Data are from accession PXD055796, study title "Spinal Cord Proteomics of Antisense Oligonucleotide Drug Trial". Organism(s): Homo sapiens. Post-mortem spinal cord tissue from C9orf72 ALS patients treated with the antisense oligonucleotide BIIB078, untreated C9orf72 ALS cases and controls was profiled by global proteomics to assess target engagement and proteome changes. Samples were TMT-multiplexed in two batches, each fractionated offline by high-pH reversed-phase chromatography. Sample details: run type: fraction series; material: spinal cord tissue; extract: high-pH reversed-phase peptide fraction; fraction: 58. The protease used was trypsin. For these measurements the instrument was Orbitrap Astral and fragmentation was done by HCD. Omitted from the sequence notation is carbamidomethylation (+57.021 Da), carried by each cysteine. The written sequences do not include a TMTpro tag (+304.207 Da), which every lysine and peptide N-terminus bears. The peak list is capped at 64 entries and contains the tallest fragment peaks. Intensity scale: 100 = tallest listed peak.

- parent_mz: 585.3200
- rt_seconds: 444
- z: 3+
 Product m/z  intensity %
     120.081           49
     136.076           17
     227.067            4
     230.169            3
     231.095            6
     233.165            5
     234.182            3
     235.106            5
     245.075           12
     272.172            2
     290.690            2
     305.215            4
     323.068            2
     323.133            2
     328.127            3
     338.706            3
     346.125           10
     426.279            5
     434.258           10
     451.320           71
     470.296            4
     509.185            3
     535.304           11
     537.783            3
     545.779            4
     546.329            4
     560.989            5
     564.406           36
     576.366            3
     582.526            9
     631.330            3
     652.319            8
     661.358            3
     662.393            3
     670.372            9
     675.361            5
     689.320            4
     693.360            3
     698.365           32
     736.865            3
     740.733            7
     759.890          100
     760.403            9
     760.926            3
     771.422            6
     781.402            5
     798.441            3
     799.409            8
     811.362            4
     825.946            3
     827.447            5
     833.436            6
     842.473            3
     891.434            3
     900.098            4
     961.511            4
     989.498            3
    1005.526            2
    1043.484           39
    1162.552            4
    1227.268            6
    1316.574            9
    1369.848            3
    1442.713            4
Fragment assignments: 451.320: y1; 120.081: imm F; 1043.484: b6; 564.406: y2; 698.365: b3; 136.076: imm Y; 245.075: internal ED; 535.304: b2; 346.125: internal TED; 434.258: b1; 670.372: a3; 799.409: b4; 231.095: internal TE; 771.422: a4; 781.402: b4-H2O; 305.215: cleaved tag; 227.067: internal ED-H2O; 509.185: internal YTED
Rank 1: ETYTEDFIK (99%)
Modified residues: only the fixed ones | Mass error: -2.8 ppm | Explained intensity: 54% | Cleavages seen: 7 of 8 | Protein: Small ribosomal subunit protein uS9m (MRPS9, P82933) | Taxon: Homo sapiens